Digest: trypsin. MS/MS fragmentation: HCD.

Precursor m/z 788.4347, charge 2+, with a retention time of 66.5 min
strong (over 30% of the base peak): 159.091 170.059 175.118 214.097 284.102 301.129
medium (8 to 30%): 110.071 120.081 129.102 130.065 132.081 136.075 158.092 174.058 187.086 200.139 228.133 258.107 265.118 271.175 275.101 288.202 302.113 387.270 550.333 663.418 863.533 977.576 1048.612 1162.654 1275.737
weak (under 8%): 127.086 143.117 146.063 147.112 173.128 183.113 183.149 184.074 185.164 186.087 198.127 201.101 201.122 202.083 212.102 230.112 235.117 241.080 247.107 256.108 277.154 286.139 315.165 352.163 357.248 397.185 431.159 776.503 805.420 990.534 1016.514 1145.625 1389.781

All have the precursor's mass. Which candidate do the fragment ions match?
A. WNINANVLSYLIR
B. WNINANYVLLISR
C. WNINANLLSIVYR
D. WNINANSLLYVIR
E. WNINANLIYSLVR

Best fit: D

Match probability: 0.99
Identified fragments:
* 159.091 = Imm-W
* 284.102 = b2-NH3+
* 175.118 = y1+
* 301.129 = b2+
* 136.075 = Imm-Y
* 1162.654 = y10+
* 977.576 = y8+
* 1048.612 = y9+
* 1275.737 = y11+
* 200.139 = internal NI-CO
* 550.333 = y4+
* 288.202 = y2+
* 228.133 = internal NI
* 663.418 = y5+
* 863.533 = y7+
* 271.175 = y2-NH3+
* 158.092 = y1-NH3+
* 387.270 = y3+
* 186.087 = internal NA
* 201.122 = internal SL
* 776.503 = y6+
* 1145.625 = y10-NH3+
* 183.113 = internal SL-H2O
* 202.083 = internal NS
* 1389.781 = y12+
* 277.154 = internal LY
* 315.165 = internal NSL
* 397.185 = b3-NH3+
* 173.128 = internal SL-CO